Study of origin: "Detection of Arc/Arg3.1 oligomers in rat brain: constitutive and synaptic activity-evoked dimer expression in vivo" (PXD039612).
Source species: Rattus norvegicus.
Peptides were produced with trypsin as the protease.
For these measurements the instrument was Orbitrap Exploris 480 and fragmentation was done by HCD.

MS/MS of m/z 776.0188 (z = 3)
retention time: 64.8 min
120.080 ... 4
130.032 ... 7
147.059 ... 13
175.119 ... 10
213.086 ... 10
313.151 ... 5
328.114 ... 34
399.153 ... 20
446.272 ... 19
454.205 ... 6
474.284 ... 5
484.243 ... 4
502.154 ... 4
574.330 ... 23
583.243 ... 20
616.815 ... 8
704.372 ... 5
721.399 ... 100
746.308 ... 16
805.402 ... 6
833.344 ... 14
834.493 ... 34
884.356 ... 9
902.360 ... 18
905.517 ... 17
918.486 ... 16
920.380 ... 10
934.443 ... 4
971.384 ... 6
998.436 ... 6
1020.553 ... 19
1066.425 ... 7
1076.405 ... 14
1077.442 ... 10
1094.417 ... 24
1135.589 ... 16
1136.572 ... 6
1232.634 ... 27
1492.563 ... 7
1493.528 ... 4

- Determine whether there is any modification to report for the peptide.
  Yes. The peptide carries the following: propionamide on C10.

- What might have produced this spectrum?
  SGTAHEYSSC(pam)PDDAIFQSLAR, fairly high, 90%

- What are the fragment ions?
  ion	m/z
Imm-F	120.080
y1	175.119
internal PD	213.086
internal PDD	328.114
internal PDDA	399.153
y4	446.272
b5	454.205
y5	574.330
b6	583.243
y11++	616.815
y6-NH3	704.372
y6	721.399
b7	746.308
b8	833.344
y7	834.493
b9-H2O	902.360
y8	905.517
b9	920.380
y9	1020.553
a10	1066.425
b10-H2O	1076.405
b10	1094.417
y10	1135.589
y11	1232.634
b14	1492.563

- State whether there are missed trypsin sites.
  Zero.

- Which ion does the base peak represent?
  Ion: y6. m/z: 721.399. Corresponds to the last 6 residues (FQSLAR), charge 1+.

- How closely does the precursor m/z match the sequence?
  The calculated m/z comes out at 776.0183, for an error of +0.6 ppm.